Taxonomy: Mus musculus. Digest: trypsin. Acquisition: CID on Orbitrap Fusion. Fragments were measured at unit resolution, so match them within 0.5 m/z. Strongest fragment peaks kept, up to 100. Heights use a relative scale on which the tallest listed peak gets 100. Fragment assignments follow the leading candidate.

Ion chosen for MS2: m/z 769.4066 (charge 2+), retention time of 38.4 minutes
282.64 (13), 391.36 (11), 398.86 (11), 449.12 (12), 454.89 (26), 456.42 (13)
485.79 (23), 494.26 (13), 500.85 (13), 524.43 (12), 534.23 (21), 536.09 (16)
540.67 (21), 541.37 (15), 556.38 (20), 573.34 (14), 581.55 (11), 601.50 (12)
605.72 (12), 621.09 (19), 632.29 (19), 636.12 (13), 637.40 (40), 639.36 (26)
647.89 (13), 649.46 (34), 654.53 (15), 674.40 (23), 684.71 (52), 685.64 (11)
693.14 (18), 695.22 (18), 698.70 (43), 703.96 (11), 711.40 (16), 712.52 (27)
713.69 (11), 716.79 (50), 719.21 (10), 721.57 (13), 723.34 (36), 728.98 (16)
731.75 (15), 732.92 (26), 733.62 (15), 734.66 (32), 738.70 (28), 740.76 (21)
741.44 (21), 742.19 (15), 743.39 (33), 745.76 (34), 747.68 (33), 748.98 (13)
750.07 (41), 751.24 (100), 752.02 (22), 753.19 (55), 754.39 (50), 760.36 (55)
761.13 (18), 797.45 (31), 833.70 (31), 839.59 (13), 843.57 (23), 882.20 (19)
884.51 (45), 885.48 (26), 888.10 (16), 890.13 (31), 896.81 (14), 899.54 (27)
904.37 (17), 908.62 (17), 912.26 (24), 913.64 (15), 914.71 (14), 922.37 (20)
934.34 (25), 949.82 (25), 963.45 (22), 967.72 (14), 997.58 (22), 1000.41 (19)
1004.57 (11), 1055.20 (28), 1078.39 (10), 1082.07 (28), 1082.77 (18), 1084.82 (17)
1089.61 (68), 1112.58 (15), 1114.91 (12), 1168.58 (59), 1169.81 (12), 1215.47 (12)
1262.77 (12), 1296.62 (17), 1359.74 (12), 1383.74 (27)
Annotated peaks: 524.43 [y5], 639.36 [y6 +D], 797.45 [y8 +SA], 884.51 [y9 +S], 997.58 [y10 +L], 556.38 [y11^2 +N], 1168.58 [y12 +G], 1296.62 [y13 +Q], 684.71 [y14^2 +A], 541.37 [b6], 654.53 [b7 +L], 741.44 [b8 +S], 899.54 [b10 +SA], 1383.74 [b15], 637.40 [b7-NH3], 723.34 [b8-H2O], 760.36 [p-H2O^2], 885.48 [y9 iso1]
Candidate sequences: {"AVAQGNLSSADVQAAK(+8.01)": "99%"}
PTMs: a heavy SILAC label on K16
Elemental formula: C57[13C]6H108N18[15N]2O24
Intensity explained: 24%
Protein match: Cytochrome b-c1 complex subunit 2, mitochondrial (Uqcrc2, Q9DB77)
Protein positions: 360-375
Neutral mass: 1536.799 Da